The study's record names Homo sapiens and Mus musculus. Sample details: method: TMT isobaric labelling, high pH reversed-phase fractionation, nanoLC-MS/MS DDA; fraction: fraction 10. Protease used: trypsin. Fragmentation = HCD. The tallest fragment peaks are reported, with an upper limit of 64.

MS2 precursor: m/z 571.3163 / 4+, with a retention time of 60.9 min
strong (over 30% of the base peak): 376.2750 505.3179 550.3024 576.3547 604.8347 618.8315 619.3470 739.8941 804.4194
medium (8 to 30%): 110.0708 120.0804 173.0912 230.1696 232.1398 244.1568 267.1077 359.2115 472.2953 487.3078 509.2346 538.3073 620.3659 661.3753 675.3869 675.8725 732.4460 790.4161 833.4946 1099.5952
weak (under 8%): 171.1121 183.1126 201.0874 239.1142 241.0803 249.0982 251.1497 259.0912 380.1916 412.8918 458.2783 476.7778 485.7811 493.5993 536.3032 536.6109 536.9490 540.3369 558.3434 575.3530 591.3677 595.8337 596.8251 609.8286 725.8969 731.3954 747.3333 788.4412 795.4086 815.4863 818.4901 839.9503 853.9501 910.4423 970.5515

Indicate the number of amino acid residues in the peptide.
15 residues.

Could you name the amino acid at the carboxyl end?
Lysine, symbol K.

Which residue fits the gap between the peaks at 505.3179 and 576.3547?
The difference is 71.0368, which corresponds to alanine (A), residue mass 71.0371.

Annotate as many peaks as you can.
| m/z | ion |
|---|---|
| 576.35 | y3 |
| 505.32 | y2 |
| 376.28 | y1 |
| 618.83 | b8^2 |
| 804.42 | b11^2 |
| 739.89 | b10^2 |
| 550.30 | b7^2 |
| 472.30 | b2 |
| 230.17 | tag ion |
| 1099.60 | b7 |
| 110.07 | imm(H) |
| 732.45 | b4 |
| 833.49 | b5 |
| 487.31 | y2-H2O |
| 244.16 | y2-H2O^2 |
| 173.09 | int(AE-CO) |
| 120.08 | imm(F) |
| 359.21 | b1 |
| 509.23 | int(EHLE) |
| 267.11 | int(HE) |
| 493.60 | b10^3 |
| 536.95 | b11^3+i |
| 380.19 | int(EHL) |
| 795.41 | b11-H2O^2 |
| 251.15 | int(HL) |
| 853.95 | b12^2 |
| 970.55 | b6 |
| 609.83 | b8-H2O^2 |
| 485.78 | b6^2 |
| 558.34 | y3-H2O |
| 536.61 | b11^3 |
| 259.09 | int(EE) |
| 201.09 | int(AE) |
| 239.11 | int(TH) |
| 591.37 | a3 |
| 815.49 | b5-H2O |
| 241.08 | int(EE-H2O) |
| 249.10 | int(HE-H2O) |
| 171.11 | int(VA) |
| 412.89 | b8^3 |
| 476.78 | b6-H2O^2 |

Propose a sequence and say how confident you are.
[+229.1629]-ELFITHEHLEEVAEK[+229.1629]
Match probability: 99%

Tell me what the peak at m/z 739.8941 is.
Ion b10^2 is the peak at m/z 739.8941: the first 10 residues (ELFITHEHLE), charge 2+.

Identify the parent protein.
HAUS augmin-like complex subunit 3 (Haus3, Q8QZX2, Mus musculus), residues 463 to 477.